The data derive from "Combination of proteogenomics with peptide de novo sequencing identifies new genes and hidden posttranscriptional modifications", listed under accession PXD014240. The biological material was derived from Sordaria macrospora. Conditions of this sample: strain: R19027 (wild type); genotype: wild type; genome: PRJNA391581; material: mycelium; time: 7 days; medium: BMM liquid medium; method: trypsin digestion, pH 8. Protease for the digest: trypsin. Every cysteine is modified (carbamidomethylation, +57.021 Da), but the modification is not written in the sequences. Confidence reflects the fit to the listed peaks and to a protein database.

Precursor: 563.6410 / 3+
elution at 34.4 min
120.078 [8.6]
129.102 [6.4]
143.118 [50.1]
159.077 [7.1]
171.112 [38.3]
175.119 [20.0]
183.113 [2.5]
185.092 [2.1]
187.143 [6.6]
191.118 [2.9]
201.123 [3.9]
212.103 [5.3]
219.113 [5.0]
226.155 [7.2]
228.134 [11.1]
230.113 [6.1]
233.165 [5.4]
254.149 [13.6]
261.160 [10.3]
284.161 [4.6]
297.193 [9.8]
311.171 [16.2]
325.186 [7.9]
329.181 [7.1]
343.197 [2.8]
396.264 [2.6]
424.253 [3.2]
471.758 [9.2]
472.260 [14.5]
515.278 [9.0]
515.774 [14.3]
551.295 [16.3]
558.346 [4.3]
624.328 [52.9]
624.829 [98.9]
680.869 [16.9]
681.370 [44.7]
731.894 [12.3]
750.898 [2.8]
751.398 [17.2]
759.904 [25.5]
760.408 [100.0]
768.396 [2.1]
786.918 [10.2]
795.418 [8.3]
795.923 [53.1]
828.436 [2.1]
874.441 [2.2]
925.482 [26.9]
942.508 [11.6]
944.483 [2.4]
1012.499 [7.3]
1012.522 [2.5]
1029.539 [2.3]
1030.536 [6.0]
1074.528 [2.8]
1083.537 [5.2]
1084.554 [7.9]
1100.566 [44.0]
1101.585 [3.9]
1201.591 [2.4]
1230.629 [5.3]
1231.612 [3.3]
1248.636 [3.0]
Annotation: y(1) = 175.119, y(4) = 558.346, y(8) = 942.508, y(8)++ = 471.758, y(9) = 1029.539, y(9)++ = 515.278, y(11)++ = 624.328, y(12)++ = 680.869, y(14)++ = 759.904, y(15)++ = 795.418, b(2) = 171.112, b(3) = 228.134, b(4) = 329.181, y(7)-NH3 = 828.436, y(8)-NH3 = 925.482, y(9)-NH3 = 1012.522, y(11)-NH3 = 1230.629, y(14)-H2O++ = 750.898, b(4)-H2O = 311.171, b(5)-H2O = 424.253, a(2) = 143.118, int GT = 159.077, int SP = 185.092, int FA-CO = 191.118, int AGT-H2O = 212.103, int FA = 219.113, int AGT = 230.113, int IF-CO = 233.165, int IF = 261.160, int AGTI = 343.197
Plausible peptides:
1. VAGTIFASPSAEQVRR (confidence 99%)
Molecular formula: C73H121N23O23; Bonds covered: 9 of 15; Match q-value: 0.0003; Observed mass: 1687.901 Da; Peptide ends: one end was not made by the enzyme; Order not shown by the fragments: F6-A7, P9-E12, Q13-R15